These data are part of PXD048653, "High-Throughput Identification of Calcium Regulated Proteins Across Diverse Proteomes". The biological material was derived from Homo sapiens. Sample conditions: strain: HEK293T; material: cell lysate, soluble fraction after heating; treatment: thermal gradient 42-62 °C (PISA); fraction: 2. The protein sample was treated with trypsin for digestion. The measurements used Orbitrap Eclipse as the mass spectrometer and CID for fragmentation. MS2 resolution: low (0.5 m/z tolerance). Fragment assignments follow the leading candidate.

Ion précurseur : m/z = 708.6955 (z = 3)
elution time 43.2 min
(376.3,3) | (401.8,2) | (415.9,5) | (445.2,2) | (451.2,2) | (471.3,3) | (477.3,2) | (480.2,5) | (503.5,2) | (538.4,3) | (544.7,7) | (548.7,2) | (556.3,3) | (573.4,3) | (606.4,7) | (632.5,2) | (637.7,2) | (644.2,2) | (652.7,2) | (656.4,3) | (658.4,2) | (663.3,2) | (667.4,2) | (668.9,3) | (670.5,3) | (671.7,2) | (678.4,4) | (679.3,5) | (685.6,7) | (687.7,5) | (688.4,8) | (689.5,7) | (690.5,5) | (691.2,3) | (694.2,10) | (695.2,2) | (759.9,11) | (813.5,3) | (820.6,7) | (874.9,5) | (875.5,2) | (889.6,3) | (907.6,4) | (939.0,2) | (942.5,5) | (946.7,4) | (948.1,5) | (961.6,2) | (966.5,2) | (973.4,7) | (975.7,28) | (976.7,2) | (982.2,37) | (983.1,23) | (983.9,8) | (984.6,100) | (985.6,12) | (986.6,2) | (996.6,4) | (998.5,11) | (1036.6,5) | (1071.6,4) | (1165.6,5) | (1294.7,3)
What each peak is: 975.7 [b14++]; 759.9 [y12++]; 606.4 [b3+]; 820.6 [b5+]; 1036.6 [b7+]; 1165.6 [b8+]; 907.6 [b6+]; 1294.7 [b9+]; 376.3 [b1+]; 573.4 [y4+]; 477.3 [b2+]
Proposed sequence: (+304.21)-ATETLSEEEQEELRR (99%)
Calculated monoisotopic mass: 2123.0667 Da
Share of listed intensity explained: 18%
From protein: Tumor protein D52 (TPD52, P55327)
Residues: 67-81
Organism: Homo sapiens
Neutral mass: 2123.065 Da
Cleavage: one end was not made by the enzyme
Residues whose order the peaks leave open: T4-L5, Q10-E11, E12-R14